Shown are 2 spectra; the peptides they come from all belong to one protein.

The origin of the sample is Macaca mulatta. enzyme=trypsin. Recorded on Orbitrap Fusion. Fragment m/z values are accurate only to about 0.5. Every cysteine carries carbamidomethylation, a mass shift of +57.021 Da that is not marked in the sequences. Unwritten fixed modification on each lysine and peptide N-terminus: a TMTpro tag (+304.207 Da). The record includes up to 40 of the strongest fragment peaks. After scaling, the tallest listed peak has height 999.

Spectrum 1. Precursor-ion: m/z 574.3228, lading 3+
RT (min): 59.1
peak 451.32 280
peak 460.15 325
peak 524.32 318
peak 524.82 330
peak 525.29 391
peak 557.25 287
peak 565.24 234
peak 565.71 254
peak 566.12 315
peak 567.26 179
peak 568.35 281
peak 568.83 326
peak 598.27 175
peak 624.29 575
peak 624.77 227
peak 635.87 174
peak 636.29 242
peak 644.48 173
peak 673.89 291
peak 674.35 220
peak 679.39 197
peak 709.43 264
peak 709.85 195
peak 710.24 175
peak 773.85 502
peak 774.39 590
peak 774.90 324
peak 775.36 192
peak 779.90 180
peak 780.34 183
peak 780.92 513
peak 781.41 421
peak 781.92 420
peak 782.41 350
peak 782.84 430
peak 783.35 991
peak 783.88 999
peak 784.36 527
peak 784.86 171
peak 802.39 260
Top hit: RELSESLQVAER
Conf.: fairly confident
Explained peaks: 624.29 b8++, 673.89 b9++, 709.43 b10++, 774.39 b11++, 802.39 y7

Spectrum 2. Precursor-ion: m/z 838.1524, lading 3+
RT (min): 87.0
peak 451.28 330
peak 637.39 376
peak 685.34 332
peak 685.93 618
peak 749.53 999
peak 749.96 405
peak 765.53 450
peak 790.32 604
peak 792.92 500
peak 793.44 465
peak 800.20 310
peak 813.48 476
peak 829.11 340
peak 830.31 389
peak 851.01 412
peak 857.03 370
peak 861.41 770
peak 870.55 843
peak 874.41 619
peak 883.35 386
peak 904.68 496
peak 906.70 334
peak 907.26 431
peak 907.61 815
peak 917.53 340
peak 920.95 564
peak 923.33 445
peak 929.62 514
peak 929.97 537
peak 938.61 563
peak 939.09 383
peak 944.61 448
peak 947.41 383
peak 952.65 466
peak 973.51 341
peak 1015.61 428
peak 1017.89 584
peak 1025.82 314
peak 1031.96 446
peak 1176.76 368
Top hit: KYNELLQSYQWK
Conf.: confident
Explained peaks: 451.28 y1, 637.39 y2, 685.34 y8++ or b6++, 749.53 b7++, 765.53 y3, 792.92 b8++, 874.41 b9++, 938.61 b10++, 1015.61 y5, 1031.96 b11++

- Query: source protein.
  Clusterin (CLU, A0A5F7ZJ02).

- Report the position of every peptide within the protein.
  RELSESLQVAER (365-376), KYNELLQSYQWK (380-391).

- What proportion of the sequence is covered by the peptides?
  Residues covered: 24; residues in the protein: 489; coverage: 5%.